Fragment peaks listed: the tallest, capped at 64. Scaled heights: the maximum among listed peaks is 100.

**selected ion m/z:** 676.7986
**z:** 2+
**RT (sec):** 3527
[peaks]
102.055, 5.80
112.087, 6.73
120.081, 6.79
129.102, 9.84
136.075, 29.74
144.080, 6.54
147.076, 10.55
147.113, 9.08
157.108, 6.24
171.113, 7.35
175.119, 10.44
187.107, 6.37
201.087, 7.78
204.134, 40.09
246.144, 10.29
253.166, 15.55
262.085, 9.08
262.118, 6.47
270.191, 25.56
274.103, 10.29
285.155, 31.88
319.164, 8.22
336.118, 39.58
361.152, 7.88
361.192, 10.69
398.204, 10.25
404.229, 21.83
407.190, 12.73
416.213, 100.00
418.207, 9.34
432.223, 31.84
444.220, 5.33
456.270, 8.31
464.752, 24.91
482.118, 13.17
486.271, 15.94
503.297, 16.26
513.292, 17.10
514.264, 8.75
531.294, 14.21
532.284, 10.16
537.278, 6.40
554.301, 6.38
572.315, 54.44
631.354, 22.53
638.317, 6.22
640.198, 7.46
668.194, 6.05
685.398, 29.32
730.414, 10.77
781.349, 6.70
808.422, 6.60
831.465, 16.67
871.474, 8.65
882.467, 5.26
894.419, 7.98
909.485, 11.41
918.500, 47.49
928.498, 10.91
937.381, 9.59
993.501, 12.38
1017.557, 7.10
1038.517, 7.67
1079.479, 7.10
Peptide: DGTC[Trioxidation]GWLRPDGK
Chance of being right: 90%
Protein: S-adenosylmethionine synthase (AXG93_2167s1240, A0A176W434)
Location: 158-169
Precursor neutral mass: 1351.583 Da
Residues whose order the peaks leave open: D1-T3
Fragment annotation: [(112.087, "imm R-NH3"), (129.102, "y1-H2O"), (147.113, "y1"), (187.107, "y2-NH3"), (204.134, "y2"), (274.103, "b3"), (319.164, "y3"), (398.204, "y4-H2O"), (416.213, "y4"), (456.270, "internal WLR"), (464.752, "y8^2"), (482.118, "b5"), (513.292, "internal GWLR"), (554.301, "y5-H2O"), (572.315, "y5"), (640.198, "a6"), (668.194, "b6"), (685.398, "y6"), (871.474, "y7"), (928.498, "y8"), (937.381, "b8")]

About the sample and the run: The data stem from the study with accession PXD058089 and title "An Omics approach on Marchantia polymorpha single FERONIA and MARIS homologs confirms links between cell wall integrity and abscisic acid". Sample species: Marchantia polymorpha. Recorded for this sample: run type: fraction series; material: thallus with rhizoids; pooled conditions: Tak-1, Tak-2, Mpfer-1, Mpmri-1; extract: strong cation exchange fractionation; fraction: SCX fraction 5. Proteolysis: trypsin. The measurements used Q Exactive Plus as the mass spectrometer and HCD for fragmentation.